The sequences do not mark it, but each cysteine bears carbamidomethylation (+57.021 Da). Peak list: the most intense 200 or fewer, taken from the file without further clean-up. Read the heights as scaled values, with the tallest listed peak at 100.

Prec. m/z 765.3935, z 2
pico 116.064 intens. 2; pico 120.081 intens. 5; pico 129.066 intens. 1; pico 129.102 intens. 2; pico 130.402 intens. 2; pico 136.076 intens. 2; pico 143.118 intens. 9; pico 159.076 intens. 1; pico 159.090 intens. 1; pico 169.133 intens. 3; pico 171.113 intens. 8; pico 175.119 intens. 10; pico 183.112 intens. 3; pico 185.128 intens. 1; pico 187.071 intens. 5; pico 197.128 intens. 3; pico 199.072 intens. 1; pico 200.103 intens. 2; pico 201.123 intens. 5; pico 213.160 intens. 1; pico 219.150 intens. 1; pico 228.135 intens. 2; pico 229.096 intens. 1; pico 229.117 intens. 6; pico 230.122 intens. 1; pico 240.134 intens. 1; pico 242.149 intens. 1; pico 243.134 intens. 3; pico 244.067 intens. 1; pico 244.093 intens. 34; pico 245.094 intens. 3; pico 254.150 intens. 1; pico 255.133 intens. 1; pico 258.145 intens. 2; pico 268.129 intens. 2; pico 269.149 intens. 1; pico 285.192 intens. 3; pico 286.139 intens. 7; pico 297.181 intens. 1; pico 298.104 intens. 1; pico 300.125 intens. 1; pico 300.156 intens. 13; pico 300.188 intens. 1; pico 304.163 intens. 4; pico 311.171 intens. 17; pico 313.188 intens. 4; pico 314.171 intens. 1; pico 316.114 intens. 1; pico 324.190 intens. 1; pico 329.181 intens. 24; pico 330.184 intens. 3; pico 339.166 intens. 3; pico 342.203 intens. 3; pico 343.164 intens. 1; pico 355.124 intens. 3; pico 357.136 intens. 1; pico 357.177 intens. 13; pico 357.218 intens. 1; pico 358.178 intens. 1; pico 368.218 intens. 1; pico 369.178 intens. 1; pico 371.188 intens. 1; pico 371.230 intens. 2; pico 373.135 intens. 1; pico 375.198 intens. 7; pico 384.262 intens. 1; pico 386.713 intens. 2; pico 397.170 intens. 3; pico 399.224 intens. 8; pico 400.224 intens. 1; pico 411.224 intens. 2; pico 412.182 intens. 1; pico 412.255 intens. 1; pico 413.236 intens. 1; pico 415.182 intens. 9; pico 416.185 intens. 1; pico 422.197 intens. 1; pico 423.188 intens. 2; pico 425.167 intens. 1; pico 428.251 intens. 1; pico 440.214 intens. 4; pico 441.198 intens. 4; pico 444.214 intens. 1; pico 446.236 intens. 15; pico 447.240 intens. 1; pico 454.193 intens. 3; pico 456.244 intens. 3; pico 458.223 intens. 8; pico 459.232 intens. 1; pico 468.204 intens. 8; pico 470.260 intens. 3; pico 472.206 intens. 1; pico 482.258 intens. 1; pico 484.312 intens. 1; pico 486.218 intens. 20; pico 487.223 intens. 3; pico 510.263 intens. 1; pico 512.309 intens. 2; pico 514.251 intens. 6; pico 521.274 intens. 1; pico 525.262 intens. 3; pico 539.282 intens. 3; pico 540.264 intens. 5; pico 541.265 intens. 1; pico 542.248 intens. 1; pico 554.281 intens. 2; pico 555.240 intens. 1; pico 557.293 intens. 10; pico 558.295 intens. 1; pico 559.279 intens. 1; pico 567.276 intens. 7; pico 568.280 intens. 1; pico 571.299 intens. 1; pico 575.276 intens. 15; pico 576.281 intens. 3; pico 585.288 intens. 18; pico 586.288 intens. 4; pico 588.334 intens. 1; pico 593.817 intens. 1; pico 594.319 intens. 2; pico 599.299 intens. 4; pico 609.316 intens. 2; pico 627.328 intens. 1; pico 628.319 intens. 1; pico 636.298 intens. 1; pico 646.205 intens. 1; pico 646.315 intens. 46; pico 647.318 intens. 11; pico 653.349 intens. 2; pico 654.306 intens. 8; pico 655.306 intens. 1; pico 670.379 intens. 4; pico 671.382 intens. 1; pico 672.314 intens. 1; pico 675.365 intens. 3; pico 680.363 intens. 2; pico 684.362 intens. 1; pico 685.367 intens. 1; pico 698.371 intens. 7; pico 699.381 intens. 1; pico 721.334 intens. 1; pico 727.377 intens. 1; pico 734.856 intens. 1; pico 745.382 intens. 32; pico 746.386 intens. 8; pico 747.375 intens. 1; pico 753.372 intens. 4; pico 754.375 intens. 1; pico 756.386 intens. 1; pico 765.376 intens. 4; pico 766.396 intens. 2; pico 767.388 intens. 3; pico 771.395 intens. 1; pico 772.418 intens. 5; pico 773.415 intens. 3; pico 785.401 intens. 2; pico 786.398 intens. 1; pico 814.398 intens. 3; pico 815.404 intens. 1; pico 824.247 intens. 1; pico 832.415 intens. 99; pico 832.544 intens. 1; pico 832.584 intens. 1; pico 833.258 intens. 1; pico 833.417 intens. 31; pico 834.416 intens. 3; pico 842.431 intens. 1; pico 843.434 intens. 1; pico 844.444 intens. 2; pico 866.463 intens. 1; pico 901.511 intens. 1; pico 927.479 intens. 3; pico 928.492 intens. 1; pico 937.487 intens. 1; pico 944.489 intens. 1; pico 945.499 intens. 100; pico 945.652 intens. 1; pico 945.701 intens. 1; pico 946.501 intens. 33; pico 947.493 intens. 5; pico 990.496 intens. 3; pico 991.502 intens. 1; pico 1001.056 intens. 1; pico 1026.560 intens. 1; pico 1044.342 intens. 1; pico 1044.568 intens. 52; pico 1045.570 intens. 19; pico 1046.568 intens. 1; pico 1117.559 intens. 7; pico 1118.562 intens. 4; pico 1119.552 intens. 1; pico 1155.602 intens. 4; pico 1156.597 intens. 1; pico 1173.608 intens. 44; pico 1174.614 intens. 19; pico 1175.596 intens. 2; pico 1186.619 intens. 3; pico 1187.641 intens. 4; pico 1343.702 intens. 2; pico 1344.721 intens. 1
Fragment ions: 175.119: y1 +R | 304.163: y2 +E | 375.198: y3 +A | 446.236: y4 +A | 575.276: y5 +E | 646.315: y6 +A | 745.382: y7 +V | 832.415: y8 +S | 945.499: y9 +L | 1044.568: y10 +V | 1173.608: y11 +E | 187.071: b2 +AD | 244.093: b3 +G | 357.177: b4 +L | 486.218: b5 +E | 585.288: b6 +V | 698.371: b7 +L | 785.401: b8 +S | 727.377: y7-H2O | 814.398: y8-H2O | 1026.560: y10-H2O | 339.166: b4-H2O | 468.204: b5-H2O | 567.276: b6-H2O | 680.363: b7-H2O | 767.388: b8-H2O | 866.463: b9-H2O | 159.076: a2 | 329.181: a4 | 458.223: a5 | 557.293: a6 | 670.379: a7 | 756.386: p-H2O++ | 143.118: internal GL-CO | 171.113: internal GL | 183.112: internal LS-H2O | 201.123: internal LS | 213.160: internal VL | 229.117: internal EV | 240.134: internal SVA-H2O | 243.134: internal LE | 258.145: internal SVA | 286.139: internal DGL | 300.156: internal GLE | 324.190: internal LEV-H2O | 342.203: internal LEV | 343.164: internal AEAA | 371.230: internal LSVA | 399.224: internal GLEV | 415.182: internal DGLE | 230.122: internal EV isotope | 245.094: b3 isotope | 330.184: a4 isotope | 358.178: b4 isotope | 400.224: internal GLEV isotope | 416.185: internal DGLE isotope | 447.240: y4 isotope | 487.223: b5 isotope | 558.295: a6 isotope | 568.280: b6-H2O isotope | 576.281: y5 isotope | 586.288: b6 isotope | 647.318: y6 isotope | 671.382: a7 isotope | 746.386: y7 isotope | 786.398: b8 isotope | 815.404: y8-H2O isotope | 946.501: y9 isotope | 1045.570: y10 isotope | 1046.568: y10 2nd isotope | 1174.614: y11 isotope
Peptide matches: {"ADGLEVLSVAEAAER": "confident, 99%"}
Molecular formula: C64H108N18O25; Monoisotopic mass: 1528.7733 Da; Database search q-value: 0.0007; Observed mass: 1528.772 Da

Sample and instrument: Protease: trypsin. Spectra were recorded on Q Exactive using HCD fragmentation.